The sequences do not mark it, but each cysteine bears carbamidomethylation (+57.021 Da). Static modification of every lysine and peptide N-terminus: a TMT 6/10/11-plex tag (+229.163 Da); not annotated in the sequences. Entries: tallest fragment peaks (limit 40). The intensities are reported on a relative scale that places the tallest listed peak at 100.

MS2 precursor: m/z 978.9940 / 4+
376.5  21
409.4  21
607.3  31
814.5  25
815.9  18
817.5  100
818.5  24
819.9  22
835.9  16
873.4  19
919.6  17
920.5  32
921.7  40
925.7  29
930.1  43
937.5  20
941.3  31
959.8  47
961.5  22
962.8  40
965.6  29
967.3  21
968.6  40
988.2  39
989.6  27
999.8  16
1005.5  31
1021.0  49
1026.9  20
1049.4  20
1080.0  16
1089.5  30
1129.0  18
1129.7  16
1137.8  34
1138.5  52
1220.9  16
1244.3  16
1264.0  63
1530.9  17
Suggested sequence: RAS[Phospho]AGPAPGPVVTAEGLHPSLPS[Phospho]PTGNSTPLGSSK
Confidence in the match: 35%
Close rivals: RASAGPAPGPVVT[Phospho]AEGLHPSLPS[Phospho]PTGNSTPLGSSK (confidence 15%); RAS[Phospho]AGPAPGPVVTAEGLHPSLPSPTGNST[Phospho]PLGSSK (confidence 10%); RAS[Phospho]AGPAPGPVVTAEGLHPSLPSPT[Phospho]GNSTPLGSSK (confidence 5%)
The fragments leave the site open.
Matched peaks, taking the likeliest candidate: 607.3 [y(4)+], 817.5 [y(6)+], 409.4 [y(6)++], 1005.5 [y(8)+], 819.9 [y(14)++], 968.6 [y(17)++], 920.5 [b(7)+], 835.9 [b(15)++], 1138.5 [b(21)++], 988.2 [y(18)-H3PO4++], 815.9 [b(16)-H3PO4++], 1129.0 [b(21)-H2O++], 937.5 [b(27)-H3PO4+++], 376.5 [b(6)-H3PO4++ or b(5)++], 919.6 [y(17)-H3PO4++ or b(8)-H3PO4+], 1089.5 [b(21)-H3PO4++ or b(32)-H3PO4+++], 1137.8 [b(22)-H3PO4++ or y(21)-H3PO4++], 818.5 [y(6)+ M+1]

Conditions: The sample was prepared from Homo sapiens. The study examines how short (3 h) amino acid withdrawal remodels the phosphoproteome of cytosolic and nuclear fractions of HEK293T cells. Fractionated samples from fed and starved cells were combined by TMT labelling, enriched for phosphopeptides and split into high-pH fractions. Recorded for this sample: strain: HEK293T; material: cells; extract: phosphopeptide enrichment (Fe-NTA); fraction: 6. The protein sample was treated with trypsin for digestion. Instrument: Orbitrap Fusion Lumos (fragmentation by CID). Fragment m/z values are accurate only to about 0.5.